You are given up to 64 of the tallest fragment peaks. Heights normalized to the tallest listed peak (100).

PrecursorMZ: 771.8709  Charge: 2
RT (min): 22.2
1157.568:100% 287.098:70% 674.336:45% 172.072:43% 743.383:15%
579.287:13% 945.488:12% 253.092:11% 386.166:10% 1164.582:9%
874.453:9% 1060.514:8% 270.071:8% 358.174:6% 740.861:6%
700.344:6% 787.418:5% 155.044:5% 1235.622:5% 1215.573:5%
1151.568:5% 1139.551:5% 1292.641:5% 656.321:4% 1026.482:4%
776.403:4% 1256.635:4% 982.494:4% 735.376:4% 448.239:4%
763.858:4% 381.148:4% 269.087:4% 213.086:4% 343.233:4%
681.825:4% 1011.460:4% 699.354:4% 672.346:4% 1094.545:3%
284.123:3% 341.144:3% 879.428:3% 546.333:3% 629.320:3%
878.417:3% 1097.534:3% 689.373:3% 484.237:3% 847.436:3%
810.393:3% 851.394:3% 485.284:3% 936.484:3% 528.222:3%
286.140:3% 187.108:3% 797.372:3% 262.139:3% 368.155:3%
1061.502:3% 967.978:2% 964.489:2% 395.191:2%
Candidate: NGDVPDASLPESVDK
Confidence: almost certain
Modified residues: none | Chemical formula: C64H103N17O27 | Theoretical neutral mass: 1541.7209 Da | Explained intensity: 70% | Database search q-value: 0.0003 | Neutral mass: 1541.727 Da | Residues the ladder does not order: N1-G2, P10-E11, S12-V13, D14-K15
Ion assignments: 155.044 -> b2-NH3, 172.072 -> b2, 187.108 -> internal-SV, 213.086 -> internal-PD, 262.139 -> y2, 269.087 -> b3-H2O, 270.071 -> b3-NH3, 284.123 -> internal-PDA, 287.098 -> b3, 358.174 -> a4, 368.155 -> b4-H2O, 386.166 -> b4, 448.239 -> y4, 484.237 -> internal-PDASL, 579.287 -> y11++, 656.321 -> y6-H2O, 674.336 -> y6, 787.418 -> y7, 851.394 -> b9-H2O, 874.453 -> y8, 945.488 -> y9, 1060.514 -> y10, 1139.551 -> y11-H2O, 1157.568 -> y11, 1256.635 -> y12

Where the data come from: Source species: Nicotiana benthamiana. Conditions of this sample: material: leaf; treatment: vehicle (DMSO). The proteins underwent trypsin digestion. The fragmentation method was HCD, and the measurements were made on Q Exactive.